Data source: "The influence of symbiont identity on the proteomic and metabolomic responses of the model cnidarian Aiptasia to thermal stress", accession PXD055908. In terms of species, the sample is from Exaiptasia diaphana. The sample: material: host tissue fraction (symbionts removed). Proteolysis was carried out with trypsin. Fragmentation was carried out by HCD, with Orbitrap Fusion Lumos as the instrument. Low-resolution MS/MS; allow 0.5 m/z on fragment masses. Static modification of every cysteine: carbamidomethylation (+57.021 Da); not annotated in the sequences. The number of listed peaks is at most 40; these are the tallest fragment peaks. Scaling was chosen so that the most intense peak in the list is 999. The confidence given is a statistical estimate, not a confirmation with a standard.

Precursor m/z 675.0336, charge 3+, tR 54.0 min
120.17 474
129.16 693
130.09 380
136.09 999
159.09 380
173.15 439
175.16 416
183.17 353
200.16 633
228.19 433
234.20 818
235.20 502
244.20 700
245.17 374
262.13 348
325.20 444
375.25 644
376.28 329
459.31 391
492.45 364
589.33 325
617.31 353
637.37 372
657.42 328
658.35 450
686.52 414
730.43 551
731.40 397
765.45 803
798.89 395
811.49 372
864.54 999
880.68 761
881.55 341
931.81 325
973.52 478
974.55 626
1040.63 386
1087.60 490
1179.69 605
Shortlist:
#1 YEPINPIGVGPTVQVSPQK (0.60)
Neutral mass: 2022.079 Da
Peak annotations:
120.17 474 none
129.16 693 y1-H2O
130.09 380 none
136.09 999 imm Y
159.09 380 none
173.15 439 none
175.16 416 none
183.17 353 none
200.16 633 none
228.19 433 none
234.20 818 none
235.20 502 none
244.20 700 none
245.17 374 none
262.13 348 none
325.20 444 none
375.25 644 none
376.28 329 none
459.31 391 y4
492.45 364 y9²⁺ or b9²⁺
589.33 325 none
617.31 353 b5
637.37 372 none
657.42 328 none
658.35 450 none
686.52 414 y6
730.43 551 none
731.40 397 none
765.45 803 none
798.89 395 none
811.49 372 none
864.54 999 none
880.68 761 none
881.55 341 none
931.81 325 none
973.52 478 none
974.55 626 none
1040.63 386 y10 or b10
1087.60 490 none
1179.69 605 none